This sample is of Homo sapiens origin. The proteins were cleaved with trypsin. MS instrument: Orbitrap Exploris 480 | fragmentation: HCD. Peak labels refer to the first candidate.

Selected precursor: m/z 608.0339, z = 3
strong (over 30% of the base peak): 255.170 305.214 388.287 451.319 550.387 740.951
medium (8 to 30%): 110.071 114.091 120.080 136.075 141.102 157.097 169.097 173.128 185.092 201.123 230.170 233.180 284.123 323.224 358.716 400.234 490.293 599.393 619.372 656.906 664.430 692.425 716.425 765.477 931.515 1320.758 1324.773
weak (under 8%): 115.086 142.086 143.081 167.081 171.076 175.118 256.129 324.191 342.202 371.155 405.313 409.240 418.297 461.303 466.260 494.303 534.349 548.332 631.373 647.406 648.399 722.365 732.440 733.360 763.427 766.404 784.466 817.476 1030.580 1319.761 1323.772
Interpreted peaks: 451.319 [y1], 550.387 [y2], 664.430 [y3], 765.477 [y4], 599.393 [y5^2], 656.906 [y6^2], 692.425 [y7^2], 740.951 [y8^2], 494.303 [y8^3], 784.466 [y9^2], 142.086 [b1], 255.170 [b2], 342.202 [b3], 647.406 [y3-17], 648.399 [y6-17^2], 732.440 [y8-17^2], 324.191 [b3-18], 114.091 [a1], 141.102 [internal PA-28], 157.097 [internal SP-28], 167.081 [internal SP-18], 169.097 [internal PA], 173.128 [internal LS-28], 185.092 [internal SP], 201.123 [internal LS], 256.129 [internal SPA], 284.123 [internal PAD], 371.155 [internal SPAD], 548.332 [internal DK(tmtpro)], 619.372 [internal ADK(tmtpro)], 716.425 [internal PADK(tmtpro)], 763.427 [internal DK(tmtpro)TN], 817.476 [internal PADK(tmtpro)T], 931.515 [internal PADK(tmtpro)TN], 305.214 [cleaved tag]
Interpretation: (ac)-VLSPADK(tmtpro)TNVK(tmtpro) (0.99)
PTMs: acetylation on the N-terminus, a TMTpro tag on K7 and a TMTpro tag on K11 | Chemical formula: C69[13C]14H142N16[15N]4O24 | Bonds covered: 10 of 10 | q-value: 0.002 | Protein's organism: Homo sapiens | Measured neutral mass: 1821.080 Da